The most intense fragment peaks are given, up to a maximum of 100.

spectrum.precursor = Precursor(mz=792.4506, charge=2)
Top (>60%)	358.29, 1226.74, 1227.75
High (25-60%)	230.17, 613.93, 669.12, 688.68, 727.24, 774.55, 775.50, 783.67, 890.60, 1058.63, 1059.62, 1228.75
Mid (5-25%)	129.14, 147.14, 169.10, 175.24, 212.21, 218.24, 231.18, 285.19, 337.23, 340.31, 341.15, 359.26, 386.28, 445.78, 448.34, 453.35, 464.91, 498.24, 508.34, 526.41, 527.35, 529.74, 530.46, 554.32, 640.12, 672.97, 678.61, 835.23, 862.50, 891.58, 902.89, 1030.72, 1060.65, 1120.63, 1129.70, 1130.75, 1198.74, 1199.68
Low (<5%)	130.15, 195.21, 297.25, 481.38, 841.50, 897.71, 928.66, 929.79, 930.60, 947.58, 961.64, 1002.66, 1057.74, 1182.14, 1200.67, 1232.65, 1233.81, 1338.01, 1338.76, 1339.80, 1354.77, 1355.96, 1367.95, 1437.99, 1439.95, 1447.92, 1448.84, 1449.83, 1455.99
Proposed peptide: TKQPAPAPAPAPAPAAK
Conf.: 0.99
PTMs: none | Molecular formula: C72H118N20O20 | Monoisotopic mass: 1582.8831 Da | Precursor mass error: +2.2 ppm | Bonds covered: 11 of 16 | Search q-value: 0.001 | Order not shown by the fragments: T1-K2, P8-A9, P10-A11, P12-A13, P14-A15
Peak labels: 1226.74 = y14+ | 358.29 = b3+ | 1227.75 = y14+ isotope | 1058.63 = y12+ | 230.17 = b2+ | 1059.62 = y12+ isotope | 890.60 = y10+ | 783.67 = precursor-H2O++ | 613.93 = y14++ | 526.41 = b5+ | 386.28 = y4+ | 129.14 = y1-H2O+ | 891.58 = y10+ isotope | 554.32 = y6+ | 340.31 = b3-H2O+ | 359.26 = b3+ isotope | 1198.74 = b13+ | 445.78 = y10++ | 529.74 = y12++ | 508.34 = b5-H2O+ | 1129.70 = y13+ | 527.35 = b5+ isotope | 1030.72 = b11+ | 212.21 = b2-H2O+ | 1199.68 = b13+ isotope | 218.24 = y2+ | 1130.75 = y13+ isotope | 862.50 = b9+ | 147.14 = y1+ | 961.64 = y11+ | 481.38 = y11++ | 1338.76 = a15+ | 1002.66 = a11+ | 1354.77 = y15+

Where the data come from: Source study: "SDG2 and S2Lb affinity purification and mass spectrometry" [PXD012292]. Derived from Arabidopsis thaliana. The sample: material: seedlings; time: 10 days old. Proteins were proteolysed with trypsin. For these measurements the instrument was Orbitrap Fusion. MS2 resolution: low (0.5 m/z tolerance).